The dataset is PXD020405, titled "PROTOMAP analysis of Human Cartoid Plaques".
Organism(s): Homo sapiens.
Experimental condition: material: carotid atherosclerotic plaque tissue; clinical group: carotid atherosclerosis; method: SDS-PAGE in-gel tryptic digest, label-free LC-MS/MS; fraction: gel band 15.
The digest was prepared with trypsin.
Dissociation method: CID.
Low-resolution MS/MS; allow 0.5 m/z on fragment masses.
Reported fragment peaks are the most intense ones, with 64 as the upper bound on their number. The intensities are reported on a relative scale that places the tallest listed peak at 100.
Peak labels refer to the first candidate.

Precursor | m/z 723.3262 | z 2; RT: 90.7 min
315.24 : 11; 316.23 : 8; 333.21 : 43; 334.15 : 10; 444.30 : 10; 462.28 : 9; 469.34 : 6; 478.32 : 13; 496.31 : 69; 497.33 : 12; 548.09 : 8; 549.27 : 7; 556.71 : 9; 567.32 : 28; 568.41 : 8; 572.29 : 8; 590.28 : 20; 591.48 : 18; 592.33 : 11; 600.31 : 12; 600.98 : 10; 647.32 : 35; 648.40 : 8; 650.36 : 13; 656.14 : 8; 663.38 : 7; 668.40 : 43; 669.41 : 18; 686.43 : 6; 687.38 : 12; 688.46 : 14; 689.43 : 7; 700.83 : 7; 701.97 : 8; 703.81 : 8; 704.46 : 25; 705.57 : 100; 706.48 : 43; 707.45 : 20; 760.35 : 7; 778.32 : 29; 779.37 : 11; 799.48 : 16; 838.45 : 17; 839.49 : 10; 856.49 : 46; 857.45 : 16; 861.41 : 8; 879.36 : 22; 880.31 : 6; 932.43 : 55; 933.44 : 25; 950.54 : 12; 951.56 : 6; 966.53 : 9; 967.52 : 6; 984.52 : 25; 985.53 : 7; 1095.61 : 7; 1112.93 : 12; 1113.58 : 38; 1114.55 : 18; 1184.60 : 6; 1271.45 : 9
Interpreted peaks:
333.21	y(3) +GTR
496.31	y(4) +Y
567.32	y(5) +A
668.40	y(6) +T
799.48	y(7) +M
856.49	y(8) +G
984.52	y(9) +Q
556.71	y(10)++ +Q
600.31	y(11)++ +S
334.15	b(3) +(fo)-FAS
462.28	b(4) +Q
590.28	b(5) +Q
647.32	b(6) +G
778.32	b(7) +M
879.36	b(8) +T
950.54	b(9) +A
1113.58	b(10) +Y
1271.45	b(12) +GT
315.24	y(3)-H2O
478.32	y(4)-H2O
650.36	y(6)-H2O
838.45	y(8)-H2O
966.53	y(9)-H2O
444.30	b(4)-H2O
572.29	b(5)-H2O
760.35	b(7)-H2O
861.41	b(8)-H2O
932.43	b(9)-H2O
497.33	y(4) iso1
568.41	y(5) iso1
648.40	b(6) iso1
669.41	y(6) iso1
779.37	b(7) iso1
839.49	y(8)-H2O iso1
857.45	y(8) iso1
880.31	b(8) iso1
951.56	b(9) iso1
985.53	y(9) iso1
1114.55	b(10) iso1
Plausible peptides:
1) (fo)-FASQQGMTAYGTR, fairly confident, 90%
Calculated mass: 1444.6405 Da
Explained intensity: 66%
Source protein: Calponin-1 (CNN1, P51911)
Protein positions: 173-185
Observed mass: 1444.638 Da
Order taken from the database: F1-A2, G11-T12